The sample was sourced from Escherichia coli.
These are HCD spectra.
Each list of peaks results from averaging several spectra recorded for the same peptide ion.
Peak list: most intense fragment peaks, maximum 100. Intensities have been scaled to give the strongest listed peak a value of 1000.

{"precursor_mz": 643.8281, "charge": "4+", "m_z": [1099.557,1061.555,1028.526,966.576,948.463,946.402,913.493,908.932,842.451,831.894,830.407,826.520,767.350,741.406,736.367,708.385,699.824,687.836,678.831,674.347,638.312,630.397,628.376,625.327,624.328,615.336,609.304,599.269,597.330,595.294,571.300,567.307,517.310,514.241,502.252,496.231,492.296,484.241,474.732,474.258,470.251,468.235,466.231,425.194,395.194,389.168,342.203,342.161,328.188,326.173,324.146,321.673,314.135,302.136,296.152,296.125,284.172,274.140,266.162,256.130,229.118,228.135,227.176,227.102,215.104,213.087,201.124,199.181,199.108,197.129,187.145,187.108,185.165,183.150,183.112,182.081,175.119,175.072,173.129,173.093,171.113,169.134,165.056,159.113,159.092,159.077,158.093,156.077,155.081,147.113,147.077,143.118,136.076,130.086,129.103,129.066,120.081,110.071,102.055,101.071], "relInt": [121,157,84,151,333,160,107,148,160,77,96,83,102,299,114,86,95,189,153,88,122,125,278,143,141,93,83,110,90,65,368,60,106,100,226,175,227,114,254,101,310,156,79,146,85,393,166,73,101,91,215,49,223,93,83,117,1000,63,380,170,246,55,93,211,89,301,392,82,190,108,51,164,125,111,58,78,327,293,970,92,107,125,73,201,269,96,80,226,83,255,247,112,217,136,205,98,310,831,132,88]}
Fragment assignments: 102.055 is imm E, 110.071 is imm H, 129.103 is y1-H2O, 130.086 is y1-NH3, 147.077 is a2, 147.113 is y1, 159.092 is imm W, 175.072 is b2, 256.130 is b3-H2O, 266.162 is y2-H2O, 274.140 is b3, 284.172 is y2, 296.125 is PES-H2O internal, 302.136 is SVD internal, 314.135 is PES internal, 321.673 is y5++, 328.188 is VDI internal, 342.203 is DIL internal, 389.168 is b4, 425.194 is TWH internal, 470.251 is y3, 474.258 is a5, 484.241 is b5-H2O, 496.231 is ATWH internal, 502.252 is b5, 571.300 is y4, 597.330 is b6-H2O, 599.269 is PESVAD internal, 615.336 is b6, 624.328 is y5-H2O, 741.406 is y6, 842.451 is y7, 913.493 is y8, 948.463 is b9, 1028.526 is y9, 1061.555 is b10, 1099.557 is y10
Proposed sequence: SSVDILVPDLPESVADATVATWHK + a sodium ion in place of a proton (+21.982 Da) (site open)
How sure: 99%
Could also be: -
Source protein: Dihydrolipoyllysine-residue succinyltransferase component of 2-oxoglutarate dehydrogenase complex (sucB, P0AFG6)
Protein positions: 2-25
Organism: Escherichia coli